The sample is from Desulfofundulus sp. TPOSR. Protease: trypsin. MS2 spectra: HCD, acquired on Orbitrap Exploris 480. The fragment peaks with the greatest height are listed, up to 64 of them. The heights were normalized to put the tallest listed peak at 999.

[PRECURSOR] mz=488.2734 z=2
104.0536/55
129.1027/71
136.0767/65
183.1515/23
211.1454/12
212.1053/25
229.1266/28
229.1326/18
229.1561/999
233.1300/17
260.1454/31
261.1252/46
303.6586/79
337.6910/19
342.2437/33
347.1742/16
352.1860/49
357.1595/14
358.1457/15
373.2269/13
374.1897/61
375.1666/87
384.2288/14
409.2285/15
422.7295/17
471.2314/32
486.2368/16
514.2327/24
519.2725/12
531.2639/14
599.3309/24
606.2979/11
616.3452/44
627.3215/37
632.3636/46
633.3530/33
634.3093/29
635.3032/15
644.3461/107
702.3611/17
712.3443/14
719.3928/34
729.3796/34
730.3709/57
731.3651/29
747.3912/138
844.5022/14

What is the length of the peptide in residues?
A total of 8 residues.

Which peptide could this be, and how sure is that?
MKNPYLPL
Estimated probability: 99%

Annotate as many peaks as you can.
imm. M = 104.0536 | imm. Y = 136.0767 | y2-H2O = 211.1454 | internal NP = 212.1053 | y2 = 229.1561 | internal PY-CO = 233.1300 | b2 = 260.1454 | internal PY = 261.1252 | y3 = 342.2437 | b3-NH3 = 357.1595 | b3 = 374.1897 | b7++ = 422.7295 | b5 = 634.3093 | b6-H2O = 729.3796 | b6-NH3 = 730.3709 | b6 = 747.3912 | y7 = 844.5022

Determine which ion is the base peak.
The ion observed at m/z 229.1561 is y2. It represents the last 2 residues (PL), charge 1+.